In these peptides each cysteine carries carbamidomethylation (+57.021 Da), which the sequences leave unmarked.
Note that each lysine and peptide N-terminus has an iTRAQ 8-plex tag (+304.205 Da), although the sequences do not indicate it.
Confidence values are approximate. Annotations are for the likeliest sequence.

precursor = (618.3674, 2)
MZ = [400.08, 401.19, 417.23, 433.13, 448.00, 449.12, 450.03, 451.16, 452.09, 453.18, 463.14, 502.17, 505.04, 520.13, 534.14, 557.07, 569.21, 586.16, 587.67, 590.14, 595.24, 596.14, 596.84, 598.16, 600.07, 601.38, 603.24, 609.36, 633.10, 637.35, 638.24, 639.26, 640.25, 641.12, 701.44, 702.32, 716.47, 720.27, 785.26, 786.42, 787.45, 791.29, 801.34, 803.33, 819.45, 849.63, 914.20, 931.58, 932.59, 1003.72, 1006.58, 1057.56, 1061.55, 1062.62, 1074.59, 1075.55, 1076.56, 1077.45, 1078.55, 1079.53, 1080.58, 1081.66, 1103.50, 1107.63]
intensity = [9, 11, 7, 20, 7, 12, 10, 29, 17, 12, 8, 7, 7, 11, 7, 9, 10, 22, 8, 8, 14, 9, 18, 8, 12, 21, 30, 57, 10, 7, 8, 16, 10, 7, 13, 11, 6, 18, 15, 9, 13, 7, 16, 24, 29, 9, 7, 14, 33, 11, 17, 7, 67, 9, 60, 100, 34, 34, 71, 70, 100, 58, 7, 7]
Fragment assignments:
* 417.23 = y3 +LER
* 603.24 = y5 +SV
* 716.47 = y6 +L
* 803.33 = y7 +S
* 433.13 = b1 +Q
* 520.13 = b2 +S
* 633.10 = b3 +L
* 720.27 = b4 +S
* 819.45 = b5 +V
* 932.59 = b6 +L
* 1061.55 = b7 +E
* 400.08 = y3-NH3
* 502.17 = b2-H2O
* 801.34 = b5-H2O
* 609.36 = p-H2O²⁺
* 1062.62 = b7 isotope
Sequence: QSLSVLER
Chance of being right: 99%
Other possibilities: nothing close
PTMs: only the fixed ones
Molecular formula: C46[13C]7H94N15[15N]O17
Precursor mass error: +1.2 ppm
Matched intensity: 26%
Cleavages seen: 7 of 7
Species: Saccharomyces cerevisiae
Precursor neutral mass: 1234.720 Da

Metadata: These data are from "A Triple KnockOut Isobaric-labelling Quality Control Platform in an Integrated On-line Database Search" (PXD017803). The material is from Saccharomyces cerevisiae. The proteins underwent trypsin digestion. Fragmentation technique: CID. Expect fragment mass errors of up to 0.5 m/z.